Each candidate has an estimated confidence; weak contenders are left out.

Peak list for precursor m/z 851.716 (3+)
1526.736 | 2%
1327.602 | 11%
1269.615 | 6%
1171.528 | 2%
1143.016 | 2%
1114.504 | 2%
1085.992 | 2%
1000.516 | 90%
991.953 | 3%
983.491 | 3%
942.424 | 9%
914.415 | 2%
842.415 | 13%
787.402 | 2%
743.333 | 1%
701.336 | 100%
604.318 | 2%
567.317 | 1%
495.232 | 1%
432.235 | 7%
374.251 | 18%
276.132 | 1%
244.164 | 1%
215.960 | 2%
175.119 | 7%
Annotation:
mz,ion
175.119,y1 +R
942.424,y10
991.953,y21^2+
1085.992,y23^2+ +GM
1114.504,y24^2+ +G
1143.016,y25^2+ +G
1171.528,y26^2+ +G
Interpretation: GGPGGGGMVGGGGHRPHEGPGGSMGSGHR
Assignment confidence: highly likely, 90%
PTMs: none
Elemental formula: C101H157N41O34S2
Theoretical neutral mass: 2552.1258 Da
Share of listed intensity explained: 9%
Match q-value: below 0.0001
Protein: Serine/threonine-protein phosphatase 1 regulatory subunit 10 (Ppp1r10, Q80W00)
Protein positions: 738-766
Measured neutral mass: 2552.126 Da

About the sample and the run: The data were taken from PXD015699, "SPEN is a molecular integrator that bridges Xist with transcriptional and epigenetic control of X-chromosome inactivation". The sample was prepared from Mus musculus. Recorded for this sample: material: nuclear extract; extract: GFP-trap immunoprecipitate. Protease for the digest: trypsin. Note that the data were acquired on Q Exactive HF-X with HCD fragmentation.